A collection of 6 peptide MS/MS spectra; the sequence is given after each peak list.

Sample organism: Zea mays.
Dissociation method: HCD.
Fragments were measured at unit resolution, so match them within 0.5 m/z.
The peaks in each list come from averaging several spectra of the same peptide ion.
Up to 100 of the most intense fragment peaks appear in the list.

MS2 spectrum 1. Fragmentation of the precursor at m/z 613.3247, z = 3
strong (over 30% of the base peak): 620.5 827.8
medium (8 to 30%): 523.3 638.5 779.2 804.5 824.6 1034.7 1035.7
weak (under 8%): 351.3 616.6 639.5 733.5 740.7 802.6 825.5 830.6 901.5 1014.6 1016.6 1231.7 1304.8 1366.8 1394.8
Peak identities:
- a4+, 351.3
- y6-H2O+, 620.5
- y6+, 638.5
- y6+ isotope, 639.5
- y14++, 779.2
- b8+, 804.5
- y7+, 824.6
- y7+ isotope, 825.5
- y15++, 827.8
- b9+, 901.5
- b10+, 1014.6
- y9-H2O+, 1016.6
- y9+, 1034.7
- y9+ isotope, 1035.7
Call: SPPPRPGDPLWSAGYLK - strong
Formula: C86H128N22O23; Monoisotopic mass: 1836.9523 Da; Bond coverage: 6 of 16; Order not shown by the fragments: S1-P2, P4-D8, S12-K17

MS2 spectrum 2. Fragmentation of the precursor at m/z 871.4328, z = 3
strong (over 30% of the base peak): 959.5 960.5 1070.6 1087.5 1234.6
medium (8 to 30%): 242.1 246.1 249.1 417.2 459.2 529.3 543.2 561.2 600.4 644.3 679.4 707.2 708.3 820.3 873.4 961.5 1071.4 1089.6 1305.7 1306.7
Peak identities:
- y2+, 246.1
- b4+, 459.2
- y5+, 529.3
- b5-NH3+, 543.2
- y12-H2O++, 644.3
- a6+, 679.4
- b6+, 707.2
- b6+ isotope, 708.3
- b7+, 820.3
- y9+, 959.5
- y9+ isotope, 960.5
- y10-NH3+, 1070.6
- y10-NH3+ isotope, 1071.4
- y10+, 1087.5
- y11+, 1234.6
- y12+, 1305.7
- y12+ isotope, 1306.7
Call: TDLETFIQSNSAAFQSDNNLGLVK - strong
Formula: C113H178N30O41; Monoisotopic mass: 2611.2766 Da; Bond coverage: 9 of 23; Order not shown by the fragments: T1-E4, T5-F6, Q8-A12, S16-N19, L20-L22, V23-K24

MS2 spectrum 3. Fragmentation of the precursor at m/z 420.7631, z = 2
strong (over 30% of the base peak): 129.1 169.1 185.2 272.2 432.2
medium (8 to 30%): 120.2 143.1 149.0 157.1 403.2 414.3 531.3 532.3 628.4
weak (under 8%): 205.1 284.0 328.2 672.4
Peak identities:
- y1-H2O+, 129.1
- a2+, 185.2
- y4-H2O+, 414.3
- y4+, 432.2
- y5+, 531.3
- y5+ isotope, 532.3
- y6+, 628.4
Call: VLPVLN[Deamidated]GK - strong
Formula: C39H69N9O11; Monoisotopic mass: 839.5117 Da; Bond coverage: 3 of 7; Order not shown by the fragments: V1-L2, L5-K8

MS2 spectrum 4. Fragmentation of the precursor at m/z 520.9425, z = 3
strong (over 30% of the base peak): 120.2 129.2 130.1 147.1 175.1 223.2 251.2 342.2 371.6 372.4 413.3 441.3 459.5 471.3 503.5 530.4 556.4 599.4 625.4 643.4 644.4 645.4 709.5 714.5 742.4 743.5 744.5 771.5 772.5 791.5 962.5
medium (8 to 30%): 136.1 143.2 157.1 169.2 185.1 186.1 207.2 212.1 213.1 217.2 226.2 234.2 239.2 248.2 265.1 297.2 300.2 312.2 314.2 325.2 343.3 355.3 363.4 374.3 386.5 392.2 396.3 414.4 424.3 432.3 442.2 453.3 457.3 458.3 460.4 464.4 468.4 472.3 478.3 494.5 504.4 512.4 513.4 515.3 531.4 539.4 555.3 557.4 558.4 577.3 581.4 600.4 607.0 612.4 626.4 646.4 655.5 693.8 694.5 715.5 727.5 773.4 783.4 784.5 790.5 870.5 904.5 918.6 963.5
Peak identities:
- immonium F, 120.2
- a1+ or y1-H2O+, 129.2
- y1+, 147.1
- y3-NH3+ or y6++, 300.2
- a3+, 314.2
- b3-NH3+, 325.2
- b3+, 342.2
- y4+, 374.3
- y8++, 386.5
- b8++ or b4-NH3+, 424.3
- b4+, 441.3
- b4+ isotope, 442.2
- y5-H2O+, 453.3
- y5+, 471.3
- y5+ isotope, 472.3
- y10++, 503.5
- b5+, 556.4
- b5+ isotope, 557.4
- y6-H2O+, 581.4
- y6+, 599.4
- y6+ isotope, 600.4
- b6-H2O+, 625.4
- b6+, 643.4
- b6+ isotope, 644.4
- y7+, 714.5
- y7+ isotope, 715.5
- y8+, 771.5
- y8+ isotope, 772.5
- b7+, 790.5
- y9+, 918.6
- b9+, 962.5
- b9+ isotope, 963.5
Call: RGQVN[Deamidated]SFGDKPGGLK - strong or RGQ[Deamidated]VNSFGDKPGGLK - very weak
Formula: C67H109N21O22; Monoisotopic mass: 1559.8056 Da; Bond coverage: 10 of 14; Order not shown by the fragments: R1-Q3, G12-L14

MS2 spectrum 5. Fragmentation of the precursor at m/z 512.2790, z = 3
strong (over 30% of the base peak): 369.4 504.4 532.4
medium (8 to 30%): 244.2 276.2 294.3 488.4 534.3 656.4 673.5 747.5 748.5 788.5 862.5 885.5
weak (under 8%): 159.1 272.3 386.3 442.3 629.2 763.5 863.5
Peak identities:
- b3+, 369.4
- y4+, 488.4
- a4+, 504.4
- b4+, 532.4
- y6-NH3+, 656.4
- y6+, 673.5
- b6+, 747.5
- b6+ isotope, 748.5
- y7+, 788.5
- b7+, 862.5
- b7+ isotope, 863.5
- y8-NH3+, 885.5
Call: RLVYTNDQGEIVK - strong
Formula: C67H111N19O22; Monoisotopic mass: 1533.8151 Da; Bond coverage: 5 of 12; Order not shown by the fragments: R1-V3, T5-N6, Q8-G9, E10-K13

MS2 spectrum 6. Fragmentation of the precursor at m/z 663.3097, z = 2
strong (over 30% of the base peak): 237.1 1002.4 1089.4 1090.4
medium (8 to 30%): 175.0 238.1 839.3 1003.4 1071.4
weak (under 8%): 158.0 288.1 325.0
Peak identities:
- y1-NH3+, 158.0
- y1+, 175.0
- b2+, 237.1
- y7+, 839.3
- y8+, 1002.4
- y8+ isotope, 1003.4
- y9-H2O+, 1071.4
- y9+, 1089.4
- y9+ isotope, 1090.4
Call: VHSYGTVDYER - strong
Formula: C58H84N16O20; Monoisotopic mass: 1324.6048 Da; Bond coverage: 4 of 10; Order not shown by the fragments: V1-H2, G5-E10